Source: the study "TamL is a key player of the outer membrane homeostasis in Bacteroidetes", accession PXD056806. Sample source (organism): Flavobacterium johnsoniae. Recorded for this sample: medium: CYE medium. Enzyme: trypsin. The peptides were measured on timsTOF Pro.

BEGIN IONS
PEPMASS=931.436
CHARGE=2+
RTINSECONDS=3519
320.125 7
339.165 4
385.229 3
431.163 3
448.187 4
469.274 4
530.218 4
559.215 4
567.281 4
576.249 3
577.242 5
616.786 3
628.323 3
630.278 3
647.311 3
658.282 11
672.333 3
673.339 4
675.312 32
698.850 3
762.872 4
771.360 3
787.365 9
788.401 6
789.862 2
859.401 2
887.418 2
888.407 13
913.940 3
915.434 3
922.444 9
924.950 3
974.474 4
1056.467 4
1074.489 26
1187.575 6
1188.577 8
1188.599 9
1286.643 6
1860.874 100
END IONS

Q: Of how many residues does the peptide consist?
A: 16 residues long.

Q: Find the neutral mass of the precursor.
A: 1860.857 Da, the result of (m/z minus 1.00728) times 2.

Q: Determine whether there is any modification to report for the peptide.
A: No, none.

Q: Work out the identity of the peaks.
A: 675.312: b6, 1074.489: y9, 888.407: y8, 658.282: b6-NH3, 787.365: y7, 922.444: p-H2O++, 1188.577: y10 iso1, 320.125: b3, 788.401: b7, 1286.643: y11, 1187.575: y10, 974.474: b8, 448.187: b4, 559.215: b5-NH3, 1056.467: y9-H2O, 762.872: y13-H2O++, 672.333: y6, 431.163: b4-NH3, 576.249: b5, 771.360: b7-NH3, 698.850: y12-H2O++

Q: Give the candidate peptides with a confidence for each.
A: DGFQQVIWTDDATHTK
P(correct): 0.99
Not ruled out: none

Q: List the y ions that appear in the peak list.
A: y6, y7, y8, y9, y10 and y11.

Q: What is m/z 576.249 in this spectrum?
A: The peak at m/z 576.249 comes from b5, that is, the first 5 residues (DGFQQ), charge 1+.

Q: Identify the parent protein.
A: Branched-chain-amino-acid aminotransferase (SAMN05444388_102326, A0A1M5J0R8), residues 215 to 230.